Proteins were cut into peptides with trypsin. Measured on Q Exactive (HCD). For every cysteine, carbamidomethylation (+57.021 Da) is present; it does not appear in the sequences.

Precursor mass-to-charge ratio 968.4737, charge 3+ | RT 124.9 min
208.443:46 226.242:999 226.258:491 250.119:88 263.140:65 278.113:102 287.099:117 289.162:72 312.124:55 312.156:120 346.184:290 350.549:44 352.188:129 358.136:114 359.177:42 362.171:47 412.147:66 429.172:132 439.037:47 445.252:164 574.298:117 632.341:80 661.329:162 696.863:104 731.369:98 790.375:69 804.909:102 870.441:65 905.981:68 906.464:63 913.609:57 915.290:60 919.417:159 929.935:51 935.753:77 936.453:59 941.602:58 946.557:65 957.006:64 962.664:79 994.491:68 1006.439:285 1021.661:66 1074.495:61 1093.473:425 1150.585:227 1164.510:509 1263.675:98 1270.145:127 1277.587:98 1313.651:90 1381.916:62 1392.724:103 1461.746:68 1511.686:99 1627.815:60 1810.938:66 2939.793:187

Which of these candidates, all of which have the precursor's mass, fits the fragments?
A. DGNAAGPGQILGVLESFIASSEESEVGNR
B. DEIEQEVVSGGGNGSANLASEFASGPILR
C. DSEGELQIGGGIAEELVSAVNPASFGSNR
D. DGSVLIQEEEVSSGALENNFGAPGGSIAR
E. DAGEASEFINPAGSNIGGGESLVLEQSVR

DGNAAGPGQILGVLESFIASSEESEVGNR, listed as A. b and y ions matched in the spectrum: 20 for A, 1 for B, 1 for C, 0 for D and 0 for E.

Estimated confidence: very high, 99%
Fragment matches:
  287.099 b3
  289.162 y2
  346.184 y3
  358.136 b4
  412.147 b5-NH3
  429.172 b5
  445.252 y4
  574.298 y5
  661.329 y6
  790.375 y7
  919.417 y8
  994.491 b11
  1006.439 y9
  1093.473 y10
  1150.585 b13
  1164.510 y11
  1263.675 b14
  1277.587 y12
  1392.724 b15
  1461.746 b16-H2O
  1511.686 y14
  1810.938 b19